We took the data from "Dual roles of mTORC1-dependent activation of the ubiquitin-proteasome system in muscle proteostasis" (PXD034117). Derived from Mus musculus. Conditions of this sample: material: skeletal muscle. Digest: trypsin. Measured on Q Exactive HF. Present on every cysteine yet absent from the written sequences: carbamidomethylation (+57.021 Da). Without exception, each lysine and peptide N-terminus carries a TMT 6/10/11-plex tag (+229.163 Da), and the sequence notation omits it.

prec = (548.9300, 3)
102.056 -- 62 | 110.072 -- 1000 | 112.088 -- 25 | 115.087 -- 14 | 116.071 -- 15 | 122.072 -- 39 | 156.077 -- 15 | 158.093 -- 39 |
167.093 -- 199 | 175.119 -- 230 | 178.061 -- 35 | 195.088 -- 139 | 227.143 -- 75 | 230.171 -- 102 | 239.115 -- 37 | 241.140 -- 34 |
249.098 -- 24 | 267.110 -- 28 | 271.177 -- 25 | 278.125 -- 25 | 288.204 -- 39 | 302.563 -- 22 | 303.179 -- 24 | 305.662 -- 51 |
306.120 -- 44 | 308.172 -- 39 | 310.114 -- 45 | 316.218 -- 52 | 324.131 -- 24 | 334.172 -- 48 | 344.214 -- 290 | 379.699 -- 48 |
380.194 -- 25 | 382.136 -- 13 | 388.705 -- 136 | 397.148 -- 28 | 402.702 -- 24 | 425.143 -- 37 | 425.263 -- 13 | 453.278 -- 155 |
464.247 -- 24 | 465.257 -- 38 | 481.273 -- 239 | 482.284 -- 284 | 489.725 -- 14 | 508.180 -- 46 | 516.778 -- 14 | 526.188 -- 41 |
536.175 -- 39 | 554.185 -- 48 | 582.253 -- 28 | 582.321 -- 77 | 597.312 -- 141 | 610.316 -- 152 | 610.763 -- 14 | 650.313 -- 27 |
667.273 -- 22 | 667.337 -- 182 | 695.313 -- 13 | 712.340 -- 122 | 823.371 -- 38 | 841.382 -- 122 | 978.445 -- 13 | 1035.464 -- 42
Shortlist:
1. NHEGHEDDGHIR, high
PTMs: only the fixed ones; Monoisotopic mass: 1643.7603 Da; Precursor mass error: +4.8 ppm; Intensity explained: 86%; Cleavages seen: 11 of 11; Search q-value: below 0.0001; Protein's organism: Mus musculus
Peak identities: 175.119 y1; 288.204 y2; 425.263 y3; 482.284 y4; 597.312 y5; 712.340 y6; 841.382 y7; 978.445 y8; 489.725 y8²⁺; 1035.464 y9; 344.214 b1; 481.273 b2; 241.140 b2²⁺; 610.316 b3; 305.662 b3²⁺; 667.337 b4; 334.172 b4²⁺; 402.702 b5²⁺; 582.253 b8²⁺; 610.763 b9²⁺; 158.093 y1-NH3; 271.177 y2-NH3; 465.257 y4-NH3; 695.313 y6-NH3; 823.371 y7-H2O; 464.247 b2-NH3; 650.313 b4-NH3; 316.218 a1; 453.278 a2; 582.321 a3; 167.093 int(GH-CO); 195.088 int(GH); 239.115 int(HE-CO); 249.098 int(HE-H2O); 267.110 int(HE); 306.120 int(HEG-H2O); 308.172 int(GHI); 310.114 int(DGH); 324.131 int(HEG); 382.136 int(HED); 425.143 int(DDGH); 102.056 imm. E; 110.072 imm. H; 112.088 imm. R-NH3; 230.171 tag ion